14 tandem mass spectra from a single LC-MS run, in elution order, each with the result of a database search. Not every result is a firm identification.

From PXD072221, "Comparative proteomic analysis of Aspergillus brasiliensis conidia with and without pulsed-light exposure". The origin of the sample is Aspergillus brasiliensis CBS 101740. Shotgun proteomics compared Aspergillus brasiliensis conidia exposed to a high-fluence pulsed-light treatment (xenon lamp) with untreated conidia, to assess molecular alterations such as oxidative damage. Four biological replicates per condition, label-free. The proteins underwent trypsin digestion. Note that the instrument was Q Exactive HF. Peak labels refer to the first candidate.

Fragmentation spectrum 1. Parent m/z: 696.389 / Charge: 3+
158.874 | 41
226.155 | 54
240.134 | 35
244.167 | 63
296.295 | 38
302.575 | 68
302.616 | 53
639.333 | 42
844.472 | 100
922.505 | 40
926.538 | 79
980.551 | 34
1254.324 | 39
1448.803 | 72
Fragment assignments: {"y2-H2O": 226.155, "b2-H2O": 240.134, "y2": 244.167, "y16^2": 844.472, "b18^2": 922.505, "y8": 926.538, "y13": 1448.803}
ID: KEAAPAAPAEPKPAEEKKPK
Estimated probability: 60%
Next best: anything else (confidence 40%)

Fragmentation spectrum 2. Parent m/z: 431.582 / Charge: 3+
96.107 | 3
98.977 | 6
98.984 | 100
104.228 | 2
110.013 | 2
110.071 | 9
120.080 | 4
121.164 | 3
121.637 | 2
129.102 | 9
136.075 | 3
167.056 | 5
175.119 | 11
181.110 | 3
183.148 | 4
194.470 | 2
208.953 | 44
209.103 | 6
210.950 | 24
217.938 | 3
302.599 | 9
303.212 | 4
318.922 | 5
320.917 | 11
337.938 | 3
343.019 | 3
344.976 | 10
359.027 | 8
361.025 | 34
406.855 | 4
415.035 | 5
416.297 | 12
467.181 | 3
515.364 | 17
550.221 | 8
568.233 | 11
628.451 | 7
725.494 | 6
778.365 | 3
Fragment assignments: {"imm H": 110.071, "y1": 175.119, "a2": 181.110, "b2": 209.103, "y2": 303.212, "y3": 416.297, "b4": 467.181, "y4": 515.364, "b5-H2O": 550.221, "b5": 568.233, "y5": 628.451, "y6": 725.494, "b7": 778.365}
ID: HAEETPLVLKR
Estimated probability: 99%
PTMs: none
Monoisotopic mass: 1291.7248 Da
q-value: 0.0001
Taxon: Aspergillus brasiliensis

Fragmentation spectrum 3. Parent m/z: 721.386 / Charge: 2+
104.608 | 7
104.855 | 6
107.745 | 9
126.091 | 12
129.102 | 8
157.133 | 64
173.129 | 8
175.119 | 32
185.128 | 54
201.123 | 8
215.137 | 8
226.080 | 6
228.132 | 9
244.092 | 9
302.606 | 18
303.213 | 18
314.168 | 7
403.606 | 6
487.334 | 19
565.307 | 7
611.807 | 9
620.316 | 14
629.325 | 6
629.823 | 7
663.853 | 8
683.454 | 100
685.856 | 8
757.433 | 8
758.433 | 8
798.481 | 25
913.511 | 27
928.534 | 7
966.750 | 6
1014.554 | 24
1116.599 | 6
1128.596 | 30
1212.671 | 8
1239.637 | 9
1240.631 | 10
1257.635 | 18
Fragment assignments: {"a2": 157.133, "y1": 175.119, "b2": 185.128, "int EN-H2O": 226.080, "int EN": 244.092, "y2": 303.213, "b3": 314.168, "y4": 487.334, "y11-H2O^2": 620.316, "y11^2": 629.325, "y11^2 isotope": 629.823, "y6": 683.454, "y7": 798.481, "y8": 913.511, "y9": 1014.554, "y10": 1128.596, "y11-H2O": 1239.637, "y11-H2O isotope": 1240.631, "y11": 1257.635}
ID: ALENTDDPVAIKR
Estimated probability: 99%
PTMs: none
Monoisotopic mass: 1440.7573 Da
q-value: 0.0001
Taxon: Aspergillus brasiliensis

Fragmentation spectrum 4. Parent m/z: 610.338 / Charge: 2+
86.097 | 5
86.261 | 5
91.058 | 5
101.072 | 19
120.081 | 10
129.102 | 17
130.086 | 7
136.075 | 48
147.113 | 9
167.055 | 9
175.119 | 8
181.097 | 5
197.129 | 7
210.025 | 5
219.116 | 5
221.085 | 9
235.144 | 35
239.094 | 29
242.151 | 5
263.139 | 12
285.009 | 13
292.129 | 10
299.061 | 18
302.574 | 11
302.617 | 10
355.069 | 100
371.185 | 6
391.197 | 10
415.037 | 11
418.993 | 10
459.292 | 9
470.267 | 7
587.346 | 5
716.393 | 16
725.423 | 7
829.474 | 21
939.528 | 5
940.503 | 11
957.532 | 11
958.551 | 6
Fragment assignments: {"imm L/I": 86.097, "imm Q": 101.072, "y1-H2O": 129.102, "y1-NH3": 130.086, "imm Y": 136.075, "y1": 147.113, "a2": 235.144, "b2": 263.139, "b3": 391.197, "y4": 459.292, "y8-H2O^2": 470.267, "y5": 587.346, "y6": 716.393, "y7": 829.474, "y8-H2O": 939.528, "y8-NH3": 940.503, "y8": 957.532}
ID: VYQLEQAQLK
Estimated probability: 99%
PTMs: none
Monoisotopic mass: 1218.6608 Da
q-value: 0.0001
Taxon: Aspergillus brasiliensis

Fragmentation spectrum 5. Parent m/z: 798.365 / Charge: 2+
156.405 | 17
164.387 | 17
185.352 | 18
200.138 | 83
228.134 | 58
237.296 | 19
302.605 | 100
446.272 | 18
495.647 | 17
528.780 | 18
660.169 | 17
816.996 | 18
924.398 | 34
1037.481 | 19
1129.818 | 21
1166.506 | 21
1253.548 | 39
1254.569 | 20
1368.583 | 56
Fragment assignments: {"a2": 200.138, "b2": 228.134, "y7": 924.398, "y8": 1037.481, "y10": 1253.548, "y11": 1368.583}
ID: NLDSEIDDDEFRK
Estimated probability: 90%
PTMs: none
Monoisotopic mass: 1594.7111 Da
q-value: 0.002
Taxon: Aspergillus brasiliensis

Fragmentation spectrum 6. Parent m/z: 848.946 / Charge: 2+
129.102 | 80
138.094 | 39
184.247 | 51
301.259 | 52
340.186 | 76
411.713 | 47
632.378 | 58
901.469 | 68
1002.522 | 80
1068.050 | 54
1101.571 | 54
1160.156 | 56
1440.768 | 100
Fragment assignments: {"int PIE": 340.186, "y6": 632.378, "y9": 901.469, "y10": 1002.522, "y11": 1101.571, "y14": 1440.768}
ID: QQPIEVTGPDGSSIIR
Estimated probability: 90%
PTMs: none
Monoisotopic mass: 1695.8792 Da
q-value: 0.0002
Taxon: Aspergillus brasiliensis

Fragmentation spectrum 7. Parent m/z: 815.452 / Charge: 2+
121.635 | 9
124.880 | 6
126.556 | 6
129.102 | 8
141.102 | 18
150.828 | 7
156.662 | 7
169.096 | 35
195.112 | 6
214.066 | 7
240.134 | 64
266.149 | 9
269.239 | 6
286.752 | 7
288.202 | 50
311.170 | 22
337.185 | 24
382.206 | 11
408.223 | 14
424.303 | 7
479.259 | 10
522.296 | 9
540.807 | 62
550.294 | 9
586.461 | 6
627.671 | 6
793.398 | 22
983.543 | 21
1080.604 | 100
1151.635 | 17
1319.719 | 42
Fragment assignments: {"int AP-CO": 141.102, "int AP": 169.096, "int PP": 195.112, "b3": 240.134, "int PAP": 266.149, "y2": 288.202, "b4": 311.170, "int APAP": 337.185, "b5": 408.223, "b6": 479.259, "y10^2": 540.807, "b7": 550.294, "y9": 983.543, "y10": 1080.604, "y11": 1151.635, "y13": 1319.719}
ID: AAPAPAAPPSPSVIDLR
Estimated probability: 90%
PTMs: none
Monoisotopic mass: 1628.8886 Da
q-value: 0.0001
Taxon: Aspergillus brasiliensis

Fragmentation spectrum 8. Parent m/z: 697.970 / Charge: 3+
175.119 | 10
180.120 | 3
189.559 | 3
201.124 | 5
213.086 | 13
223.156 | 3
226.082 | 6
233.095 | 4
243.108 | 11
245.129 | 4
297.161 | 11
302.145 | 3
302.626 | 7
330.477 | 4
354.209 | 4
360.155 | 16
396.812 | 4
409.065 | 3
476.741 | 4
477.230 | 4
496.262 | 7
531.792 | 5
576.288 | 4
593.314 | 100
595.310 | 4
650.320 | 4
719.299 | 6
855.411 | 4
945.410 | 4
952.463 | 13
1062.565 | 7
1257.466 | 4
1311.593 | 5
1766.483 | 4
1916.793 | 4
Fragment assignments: {"y1": 175.119, "int PD": 213.086, "b2-NH3": 226.082, "b2": 243.108, "int FP": 245.129, "y5^2": 297.161, "int FPD": 360.155, "y4": 496.262, "y5-NH3": 576.288, "y5": 593.314, "int PDFPFD": 719.299, "y7": 855.411, "y8": 952.463}
ID: NQC[+57.0215]GSSFPDFPFDPPSHR
Estimated probability: 90%
PTMs: carbamidomethylation on C3
Monoisotopic mass: 2090.8905 Da
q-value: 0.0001
Taxon: Aspergillus brasiliensis

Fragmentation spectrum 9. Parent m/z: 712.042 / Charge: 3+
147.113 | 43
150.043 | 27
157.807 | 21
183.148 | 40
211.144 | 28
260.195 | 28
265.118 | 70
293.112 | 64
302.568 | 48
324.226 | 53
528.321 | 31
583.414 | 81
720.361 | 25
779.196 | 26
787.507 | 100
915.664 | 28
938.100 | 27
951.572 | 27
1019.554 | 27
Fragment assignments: {"y1": 147.113, "int PI-CO": 183.148, "int PI": 211.144, "y2": 260.195, "a2": 265.118, "b2": 293.112, "int PII": 324.226, "y5": 583.414, "b6": 720.361, "y7": 787.507}
ID: YEEVKAFTDTYGFPIIIK
Estimated probability: 90%
PTMs: none
Monoisotopic mass: 2133.1034 Da
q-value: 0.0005
Taxon: Aspergillus brasiliensis

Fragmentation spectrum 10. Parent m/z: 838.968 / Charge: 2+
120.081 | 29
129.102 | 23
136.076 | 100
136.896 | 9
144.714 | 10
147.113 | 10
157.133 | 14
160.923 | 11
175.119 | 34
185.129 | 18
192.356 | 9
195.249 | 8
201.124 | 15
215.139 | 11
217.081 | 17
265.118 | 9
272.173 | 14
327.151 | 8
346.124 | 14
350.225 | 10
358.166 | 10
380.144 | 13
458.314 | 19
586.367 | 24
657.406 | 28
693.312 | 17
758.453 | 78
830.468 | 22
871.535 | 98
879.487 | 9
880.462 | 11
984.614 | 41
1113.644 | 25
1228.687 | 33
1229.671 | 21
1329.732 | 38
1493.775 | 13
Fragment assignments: {"imm Y": 136.076, "a2": 157.133, "y1": 175.119, "b2": 185.129, "int LT": 215.139, "int TD": 217.081, "int YT": 265.118, "int TDE": 346.124, "int YTD": 380.144, "y4": 458.314, "y5": 586.367, "y6": 657.406, "b6": 693.312, "y7": 758.453, "y8": 871.535, "y9": 984.614, "y10": 1113.644, "y11": 1228.687, "y12": 1329.732}
ID: LAYTDEILTAQGLIR
Estimated probability: 99%
PTMs: none
Monoisotopic mass: 1675.9145 Da
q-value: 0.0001
Taxon: Aspergillus brasiliensis

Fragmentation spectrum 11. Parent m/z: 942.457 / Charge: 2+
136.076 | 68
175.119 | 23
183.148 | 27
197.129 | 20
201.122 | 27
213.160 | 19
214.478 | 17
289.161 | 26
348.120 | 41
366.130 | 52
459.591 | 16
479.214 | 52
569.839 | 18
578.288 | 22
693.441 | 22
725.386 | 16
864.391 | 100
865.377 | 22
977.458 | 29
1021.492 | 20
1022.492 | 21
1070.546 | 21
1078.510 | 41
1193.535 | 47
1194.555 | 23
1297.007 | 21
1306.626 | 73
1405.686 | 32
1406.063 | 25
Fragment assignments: {"imm Y": 136.076, "y1": 175.119, "int LV": 213.160, "y2": 289.161, "b3-H2O": 348.120, "b3": 366.130, "b4": 479.214, "b5": 578.288, "y7": 864.391, "y8": 977.458, "y9": 1078.510, "y10": 1193.535, "y11": 1306.626, "y12": 1405.686}
ID: DSYLVLDTLPAEYDNR
Estimated probability: 99%
PTMs: none
Monoisotopic mass: 1882.8949 Da
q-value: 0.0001
Taxon: Aspergillus brasiliensis

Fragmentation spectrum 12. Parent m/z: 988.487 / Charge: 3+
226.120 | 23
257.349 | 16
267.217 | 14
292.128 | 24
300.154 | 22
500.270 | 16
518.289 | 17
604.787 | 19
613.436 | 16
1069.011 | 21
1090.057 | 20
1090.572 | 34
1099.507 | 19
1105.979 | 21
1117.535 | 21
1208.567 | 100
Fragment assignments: {"b3": 300.154, "y5": 518.289, "y11^2": 604.787, "y11": 1208.567}
ID: GIEIINGVVLSDEEWTPQNGYMTAAQK
Estimated probability: 60%
Next best: anything else (confidence 40%)

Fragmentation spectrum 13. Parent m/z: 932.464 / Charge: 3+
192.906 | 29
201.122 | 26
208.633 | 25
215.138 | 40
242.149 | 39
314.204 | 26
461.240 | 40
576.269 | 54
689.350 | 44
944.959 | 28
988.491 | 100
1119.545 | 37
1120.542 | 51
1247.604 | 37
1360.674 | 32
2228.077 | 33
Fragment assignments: {"int TI": 215.138, "int LQ": 242.149, "y4": 461.240, "y5": 576.269, "y6": 689.350, "y9": 988.491, "y10": 1119.545, "y10 isotope": 1120.542, "y11": 1247.604, "y12": 1360.674}
ID: TTIAGGQGTM[+15.9949]WTTLLQMGELIDTANR
Estimated probability: 90%
PTMs: oxidation on M10
Monoisotopic mass: 2794.3630 Da
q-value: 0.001
Taxon: Aspergillus brasiliensis

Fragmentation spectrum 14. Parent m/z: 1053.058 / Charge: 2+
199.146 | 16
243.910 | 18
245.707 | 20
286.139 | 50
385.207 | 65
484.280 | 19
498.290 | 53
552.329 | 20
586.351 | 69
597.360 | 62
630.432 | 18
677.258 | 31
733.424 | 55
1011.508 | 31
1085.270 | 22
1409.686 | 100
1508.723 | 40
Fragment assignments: {"b3": 286.139, "b4": 385.207, "b5": 498.290, "y6": 586.351, "b6": 597.360, "int PWDYD": 677.258, "y7": 733.424, "y9": 1011.508, "y12": 1409.686, "y13": 1508.723}
ID: GVEVLVVPWDYDFPTLAGK
Estimated probability: 90%
PTMs: none
Monoisotopic mass: 2104.0881 Da
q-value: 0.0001
Taxon: Aspergillus brasiliensis